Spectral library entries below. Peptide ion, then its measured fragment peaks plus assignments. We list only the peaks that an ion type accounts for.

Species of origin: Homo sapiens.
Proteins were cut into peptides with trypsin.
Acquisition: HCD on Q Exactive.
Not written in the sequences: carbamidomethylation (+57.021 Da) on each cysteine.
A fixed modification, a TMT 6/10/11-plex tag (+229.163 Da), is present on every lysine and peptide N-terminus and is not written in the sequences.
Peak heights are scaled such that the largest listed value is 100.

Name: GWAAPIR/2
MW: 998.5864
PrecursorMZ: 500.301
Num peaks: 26
112.087 4 immonium R-17
157.109 3 y1-18
158.093 10 y1-17
159.092 6 immonium W
175.119 76 y1
183.149 21 int(PI-28)
211.144 12 int(PI)
230.171 29 whole tag
259.197 4 a1
271.177 8 y2-17
287.192 12 b1
368.230 43 y3-17
385.256 10 y3
439.267 8 y4-17
445.277 12 a2
456.294 7 y4
473.272 20 b2
516.314 9 a3
527.331 10 y5
544.309 63 b3
587.352 15 a4
615.347 100 b4
712.399 7 b5
713.411 7 y6
797.489 6 a6
825.484 6 b6
Match confidence: secure, 99%

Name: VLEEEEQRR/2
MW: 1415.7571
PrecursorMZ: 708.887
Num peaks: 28
112.087 6 immonium R-17
158.093 8 y1-17
175.119 100 y1
230.171 59 whole tag
301.244 19 a1
329.240 24 b1
331.220 6 y2
442.253 11 y3-17
442.324 12 b2
459.280 12 y3
543.372 4 a3
571.368 22 b3
588.321 5 y4
621.831 14 b8^2+
699.883 14 prec-18^2+
700.374 87 prec-17^2+
717.364 5 y5
801.456 6 a5
829.454 27 b5
846.408 5 y6
930.502 6 a6
958.497 26 b6
975.449 5 y7
1071.506 11 y8-17
1086.556 8 b7
1088.536 12 y8
1214.660 8 a8
1242.646 17 b8
Match confidence: secure, 99%

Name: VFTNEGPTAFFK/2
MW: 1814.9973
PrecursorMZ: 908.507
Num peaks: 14
120.081 14 immonium F
230.170 100 whole tag
301.244 27 a1
329.239 33 b1
376.276 32 y1
476.307 16 b2
523.344 18 y2
577.354 7 b3
670.414 9 y3
691.400 8 b4
741.450 9 y4
820.443 13 b5
877.460 7 b6
939.556 8 y6
Match confidence: secure, 99%

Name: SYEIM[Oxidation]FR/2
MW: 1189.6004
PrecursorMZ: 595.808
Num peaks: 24
112.087 1 immonium R-17
120.081 6 immonium F
136.076 1 immonium Y
158.092 4 y1-17
175.119 12 y1
230.170 9 whole tag
289.208 2 a1
305.161 6 y2-17
317.203 4 b1
322.188 5 y2
405.225 2 y3-64
452.272 4 a2
480.267 5 b2
518.309 7 y4-64
563.809 100 prec-64^2+
581.314 6 a3
609.309 28 b3
647.352 1 y5-64
694.399 14 a4
722.394 15 b4
805.431 10 b5-64
810.416 3 y6-64
869.429 1 b5
952.500 1 b6-64
Match confidence: secure, 99%

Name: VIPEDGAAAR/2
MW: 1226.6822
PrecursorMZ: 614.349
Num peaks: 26
158.092 11 y1-17
175.119 39 y1
227.103 4 int(PE)
229.130 9 y2-17
230.170 69 whole tag
300.167 7 y3-17
301.244 39 a1
329.239 82 b1
342.130 15 int(PED)
399.152 5 int(PEDG)
414.328 12 a2
442.323 63 b2
445.252 100 y5
470.189 5 int(PEDGA)
541.226 7 int(PEDGAA)
560.280 17 y6
668.419 8 b4
689.321 4 y7
769.348 6 y8-17
783.446 18 b5
786.375 61 y8
840.468 15 b6
883.509 5 a7
899.459 27 y9
911.505 11 b7
982.542 7 b8
Match confidence: secure, 99%

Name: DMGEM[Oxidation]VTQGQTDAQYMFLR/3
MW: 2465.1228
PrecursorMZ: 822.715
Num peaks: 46
101.071 8 immonium Q
120.081 6 immonium F
169.061 7 int(GE-18)
175.119 28 y1
183.113 5 int(VT-18)
186.087 13 int(QG)
187.071 5 int(GE)
200.103 5 int(AQ)
201.124 6 int(VT)
230.114 11 int(TQ)
230.170 9 whole tag
271.177 8 y2-17
277.085 6 int(EM[Oxidation])
287.135 6 int(TQG)
288.203 9 y2
295.111 7 int(YM)
345.198 13 b1
363.167 7 int(AQY)
418.245 6 y3-17
435.272 19 y3
448.244 5 a2
476.239 19 b2
533.261 28 b3
566.313 13 y4
634.309 19 a4
662.304 100 b4
729.377 18 y5
745.341 42 b5-64
809.339 73 b5
840.408 6 y6-17
844.410 17 b6-64
857.436 18 y6
880.412 8 a6
908.408 19 b6
928.473 51 y7
945.459 10 b7-64
991.444 7 b7-18
1009.456 7 b7
1043.499 27 y8
1137.513 5 b8
1144.548 29 y9
1272.609 8 y10
1311.619 6 y11-18
1329.626 31 y11
1440.660 8 y12-17
1457.687 8 y12
Match confidence: secure, 99%